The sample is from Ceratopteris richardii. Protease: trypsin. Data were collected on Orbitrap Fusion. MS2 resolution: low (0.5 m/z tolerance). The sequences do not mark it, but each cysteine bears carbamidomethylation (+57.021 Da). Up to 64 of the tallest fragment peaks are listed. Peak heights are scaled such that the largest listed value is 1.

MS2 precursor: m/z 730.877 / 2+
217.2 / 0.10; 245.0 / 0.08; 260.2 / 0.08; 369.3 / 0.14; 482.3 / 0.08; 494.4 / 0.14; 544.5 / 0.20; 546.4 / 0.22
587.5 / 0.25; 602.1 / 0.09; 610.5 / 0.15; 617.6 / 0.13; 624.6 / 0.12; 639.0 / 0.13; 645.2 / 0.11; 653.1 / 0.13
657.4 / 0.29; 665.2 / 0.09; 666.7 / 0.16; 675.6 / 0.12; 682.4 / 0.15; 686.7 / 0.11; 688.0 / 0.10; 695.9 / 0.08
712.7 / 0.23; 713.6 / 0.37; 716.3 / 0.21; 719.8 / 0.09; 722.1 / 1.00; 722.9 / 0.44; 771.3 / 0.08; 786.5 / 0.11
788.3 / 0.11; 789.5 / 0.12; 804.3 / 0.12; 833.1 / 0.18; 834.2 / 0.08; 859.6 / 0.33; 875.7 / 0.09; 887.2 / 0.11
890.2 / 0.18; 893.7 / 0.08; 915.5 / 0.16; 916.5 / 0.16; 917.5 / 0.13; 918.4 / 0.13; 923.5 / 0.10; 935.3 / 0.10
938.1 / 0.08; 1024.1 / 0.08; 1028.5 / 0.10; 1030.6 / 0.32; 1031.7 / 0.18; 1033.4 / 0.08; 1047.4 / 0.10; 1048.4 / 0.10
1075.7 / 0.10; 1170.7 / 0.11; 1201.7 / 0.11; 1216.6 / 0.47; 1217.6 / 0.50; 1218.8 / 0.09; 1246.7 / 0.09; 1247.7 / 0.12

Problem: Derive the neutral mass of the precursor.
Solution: The value is 1459.739 Da, the product of (m/z − 1.00728) and 2.

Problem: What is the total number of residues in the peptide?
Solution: Length: 12 residues.

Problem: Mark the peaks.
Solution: 722.1: p-H2O 2+; 1216.6: y10; 1030.6: y9; 657.4: y6; 546.4: b4; 1031.7: y9 isotope; 915.5: y8; 682.4: y11 2+; 804.3: b6; 1201.7: b10; 786.5: y7; 217.2: a2; 260.2: y2; 245.0: b2

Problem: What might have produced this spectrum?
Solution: PFWDEEINAVIK 0.99